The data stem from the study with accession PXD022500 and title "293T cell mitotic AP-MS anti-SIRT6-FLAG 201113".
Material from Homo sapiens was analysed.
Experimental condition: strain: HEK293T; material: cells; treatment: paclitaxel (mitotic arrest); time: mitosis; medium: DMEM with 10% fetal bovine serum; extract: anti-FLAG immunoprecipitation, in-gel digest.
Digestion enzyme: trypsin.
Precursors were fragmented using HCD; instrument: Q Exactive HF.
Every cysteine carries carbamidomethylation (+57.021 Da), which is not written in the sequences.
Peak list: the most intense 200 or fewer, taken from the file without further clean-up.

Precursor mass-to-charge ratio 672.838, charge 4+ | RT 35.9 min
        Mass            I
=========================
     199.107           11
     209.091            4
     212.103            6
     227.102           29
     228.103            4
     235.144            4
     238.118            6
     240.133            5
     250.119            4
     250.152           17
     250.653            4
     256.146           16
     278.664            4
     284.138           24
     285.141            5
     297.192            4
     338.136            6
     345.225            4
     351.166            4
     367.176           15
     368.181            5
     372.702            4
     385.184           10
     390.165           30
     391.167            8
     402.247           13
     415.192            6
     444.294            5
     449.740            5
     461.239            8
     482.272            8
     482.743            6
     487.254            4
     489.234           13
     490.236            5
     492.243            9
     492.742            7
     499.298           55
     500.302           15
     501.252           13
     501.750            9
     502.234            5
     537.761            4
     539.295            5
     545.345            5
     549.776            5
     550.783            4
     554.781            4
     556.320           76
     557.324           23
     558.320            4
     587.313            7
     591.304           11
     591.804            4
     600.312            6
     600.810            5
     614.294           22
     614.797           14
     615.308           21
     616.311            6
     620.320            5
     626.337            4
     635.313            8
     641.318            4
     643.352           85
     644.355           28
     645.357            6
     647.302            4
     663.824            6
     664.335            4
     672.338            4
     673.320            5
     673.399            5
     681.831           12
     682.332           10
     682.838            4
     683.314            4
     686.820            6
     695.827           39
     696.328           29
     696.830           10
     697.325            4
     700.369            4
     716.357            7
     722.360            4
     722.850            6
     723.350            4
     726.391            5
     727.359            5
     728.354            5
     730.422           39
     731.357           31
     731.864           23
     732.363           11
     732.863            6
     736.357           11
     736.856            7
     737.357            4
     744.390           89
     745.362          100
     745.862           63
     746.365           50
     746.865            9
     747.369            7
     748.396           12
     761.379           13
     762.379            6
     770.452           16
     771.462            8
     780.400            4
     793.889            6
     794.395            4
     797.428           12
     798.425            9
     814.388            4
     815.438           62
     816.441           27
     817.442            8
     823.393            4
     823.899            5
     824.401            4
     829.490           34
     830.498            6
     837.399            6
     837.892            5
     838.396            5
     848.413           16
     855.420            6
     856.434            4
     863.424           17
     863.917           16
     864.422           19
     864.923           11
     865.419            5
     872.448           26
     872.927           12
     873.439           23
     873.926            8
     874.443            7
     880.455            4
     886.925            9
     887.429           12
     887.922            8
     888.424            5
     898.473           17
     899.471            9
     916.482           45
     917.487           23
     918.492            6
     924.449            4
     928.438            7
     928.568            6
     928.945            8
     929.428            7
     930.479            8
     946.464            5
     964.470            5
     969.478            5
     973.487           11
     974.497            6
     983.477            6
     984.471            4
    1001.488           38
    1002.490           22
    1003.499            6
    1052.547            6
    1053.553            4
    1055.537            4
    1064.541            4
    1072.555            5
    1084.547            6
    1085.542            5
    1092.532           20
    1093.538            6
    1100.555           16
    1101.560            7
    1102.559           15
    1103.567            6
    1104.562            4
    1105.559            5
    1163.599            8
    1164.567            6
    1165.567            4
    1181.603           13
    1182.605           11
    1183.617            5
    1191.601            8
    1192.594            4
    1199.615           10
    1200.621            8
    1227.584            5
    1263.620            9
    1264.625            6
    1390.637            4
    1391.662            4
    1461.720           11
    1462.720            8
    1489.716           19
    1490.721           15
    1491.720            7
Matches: {"REESLEKEPEYVPWTATSGPGGIR": "99%"}
PTMs: none | Elemental formula: C118H182N32O40 | Share of listed intensity explained: 65% | Cleavages seen: 17 of 23 | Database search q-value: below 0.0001 | Protein match: Nuclear pore complex protein Nup133 (NUP133, Q8WUM0) | Protein positions: 752-775 | Stretches of unproven order: R1-E3, S4-L5, E6-K7, G22-R24
Fragment matches:
745.362 b12²⁺
643.352 y7
556.320 y6
745.862 b12²⁺ isotope
815.438 y9
499.298 y5
746.365 b12²⁺ 2nd isotope
916.482 y10
695.827 b11²⁺
1001.488 b8
390.165 internal-PEY
227.102 internal-EP
696.328 b11²⁺ isotope
644.355 y7 isotope
816.441 y9 isotope
872.448 b7
284.138 internal-PW
917.487 y10 isotope
557.324 y6 isotope
1002.490 b8 isotope
614.294 b10²⁺
615.308 b5
1489.716 b12
250.152 y5²⁺
898.473 y10-H2O
256.146 internal-PW-CO
1102.559 y11
367.176 internal-PWT-H2O
500.302 y5 isotope
1490.721 b12 isotope
614.797 b10²⁺ isotope
402.247 y4
501.252 b8²⁺
489.234 internal-PEYV
1181.603 y12-H2O
887.429 b14²⁺ isotope
797.428 y9-H2O
1461.720 a12
973.487 a8
1182.605 y12-H2O isotope
736.357 b12-H2O²⁺
199.107 internal-EP-CO
591.304 y12-H2O²⁺
1199.615 y12
385.184 internal-PWT
696.830 b11²⁺ 2nd isotope
746.865 b12²⁺ 3rd isotope
899.471 y10-H2O isotope
492.243 b8-H2O²⁺
501.750 b8²⁺ isotope
886.925 b14²⁺
798.425 y9-H2O isotope
928.945 b15-H2O²⁺ isotope
482.272 y5-NH3
1200.621 y12 isotope
817.442 y9 2nd isotope
1462.720 a12 isotope
887.922 b14²⁺ 2nd isotope
391.167 internal-PEY isotope
928.438 b15-H2O²⁺
587.313 a5
1491.720 b12 2nd isotope
492.742 b8-H2O²⁺ isotope
736.856 b12-H2O²⁺ isotope
793.889 b13²⁺
645.357 y7 2nd isotope
983.477 b8-H2O
1103.567 y11 isotope
918.492 y10 2nd isotope
415.192 b3
212.103 internal-GPG
1084.547 y11-H2O
686.820 b11-H2O²⁺
974.497 a8 isotope
616.311 b5 isotope
1003.499 b8 2nd isotope
855.420 b7-NH3
600.312 y12²⁺
726.391 y8-H2O
1183.617 y12-H2O 2nd isotope
368.181 internal-PWT-H2O isotope
1085.542 y11-H2O isotope
449.740 y10-H2O²⁺
549.776 b9²⁺
1227.584 b10
539.295 y6-NH3
285.141 internal-PW isotope
600.810 y12²⁺ isotope
490.236 internal-PEYV isotope
888.424 b14²⁺ 3rd isotope
1390.637 b11
591.804 y12-H2O²⁺ isotope
209.091 internal-EP-H2O
250.653 y5²⁺ isotope
737.357 b12-H2O²⁺ 2nd isotope
345.225 y3
794.395 b13²⁺ isotope
278.664 y6²⁺
1104.562 y11 2nd isotope
372.702 y8²⁺